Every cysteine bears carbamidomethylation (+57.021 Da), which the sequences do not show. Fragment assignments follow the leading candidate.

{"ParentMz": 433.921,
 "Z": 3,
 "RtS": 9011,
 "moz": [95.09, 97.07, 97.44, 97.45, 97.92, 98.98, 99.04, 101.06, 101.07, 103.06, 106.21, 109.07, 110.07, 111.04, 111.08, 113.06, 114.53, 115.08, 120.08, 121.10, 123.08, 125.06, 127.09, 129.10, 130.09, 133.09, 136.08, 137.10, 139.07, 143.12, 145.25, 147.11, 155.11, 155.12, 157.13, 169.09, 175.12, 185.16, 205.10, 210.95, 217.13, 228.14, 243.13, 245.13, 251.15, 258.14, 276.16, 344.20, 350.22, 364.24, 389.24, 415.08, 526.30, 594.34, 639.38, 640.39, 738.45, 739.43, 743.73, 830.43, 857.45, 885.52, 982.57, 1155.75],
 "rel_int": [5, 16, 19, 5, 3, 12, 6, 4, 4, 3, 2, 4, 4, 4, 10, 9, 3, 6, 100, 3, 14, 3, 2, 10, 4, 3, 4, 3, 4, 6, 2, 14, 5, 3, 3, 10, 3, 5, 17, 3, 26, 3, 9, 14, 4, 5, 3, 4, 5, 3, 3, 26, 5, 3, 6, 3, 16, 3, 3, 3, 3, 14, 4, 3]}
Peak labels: {"147.11": "y1", "276.16": "y2", "389.24": "y3", "526.30": "y4", "639.38": "y5", "738.45": "y6", "885.52": "y7", "982.57": "y8", "205.10": "b2", "129.10": "y1-H2O", "130.09": "y1-NH3", "258.14": "y2-H2O", "344.20": "int PFV", "350.22": "int VLH", "364.24": "int LHL", "594.34": "int PFVLH", "110.07": "imm. H", "120.08": "imm. F"}
Best match: FGLPFVLHLEK, 99%
Mods: none
Protein match: ubiquitinyl hydrolase 1 (Usp31, E9Q6Y8)
Location: 466-476
Measured neutral mass: 1298.741 Da

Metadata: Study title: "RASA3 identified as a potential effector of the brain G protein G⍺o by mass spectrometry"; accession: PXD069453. Organism(s): Mus musculus. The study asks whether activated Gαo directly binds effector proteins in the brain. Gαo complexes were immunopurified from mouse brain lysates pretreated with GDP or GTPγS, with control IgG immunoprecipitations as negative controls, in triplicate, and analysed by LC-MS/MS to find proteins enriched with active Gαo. The sample: material: whole brain lysate immunoprecipitate; treatment: anti-Gαo IP, GDP; dose: 100 µM nucleotide; extract: gel plug in-gel tryptic digest. Digestion was done with trypsin. Acquisition: HCD on Q Exactive Plus.